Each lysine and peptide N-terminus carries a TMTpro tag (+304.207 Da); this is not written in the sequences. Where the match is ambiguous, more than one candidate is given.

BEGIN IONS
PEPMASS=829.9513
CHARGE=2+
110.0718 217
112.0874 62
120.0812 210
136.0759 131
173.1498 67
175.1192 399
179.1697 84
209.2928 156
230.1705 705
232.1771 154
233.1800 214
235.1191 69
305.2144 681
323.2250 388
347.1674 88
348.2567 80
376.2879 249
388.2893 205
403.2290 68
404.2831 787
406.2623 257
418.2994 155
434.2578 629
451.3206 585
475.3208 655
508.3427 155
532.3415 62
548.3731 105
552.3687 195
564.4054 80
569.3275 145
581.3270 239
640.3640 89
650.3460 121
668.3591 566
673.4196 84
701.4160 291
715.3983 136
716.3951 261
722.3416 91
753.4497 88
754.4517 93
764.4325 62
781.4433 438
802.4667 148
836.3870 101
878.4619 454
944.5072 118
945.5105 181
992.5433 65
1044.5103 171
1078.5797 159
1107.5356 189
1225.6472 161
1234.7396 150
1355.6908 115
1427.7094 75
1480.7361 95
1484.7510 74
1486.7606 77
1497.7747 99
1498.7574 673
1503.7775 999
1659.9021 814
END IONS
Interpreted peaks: tag ion = 305.21, b1+ = 434.26, y1+ = 451.32, b3+ = 668.36, y4+ = 878.46, b4+ = 781.44, a1+ = 406.26, b2+ = 581.33, F immonium = 120.08, y2+ = 552.37, b6+ = 1107.54, y7+ = 1225.65, y6+ = 1078.58, y3+ = 715.40, Y immonium = 136.08, b3-H2O+ = 650.35, b5+ = 944.51, a3+ = 640.36, a4+ = 753.45
Putative peptide: EFSIYM(+31.99)TK, probability 90%
Calculated monoisotopic mass: 1657.8882 Da
Matched intensity: 35%
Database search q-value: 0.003
Taxon: Homo sapiens
Observed mass: 1657.888 Da
Order not fixed by the main ion series: none

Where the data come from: Sample source (organism): Homo sapiens. Enzymatic digestion was performed using trypsin. The peptides were measured on Q Exactive HF-X. Multiply charged fragments may be listed at their singly charged m/z, since the data were charge-deconvoluted.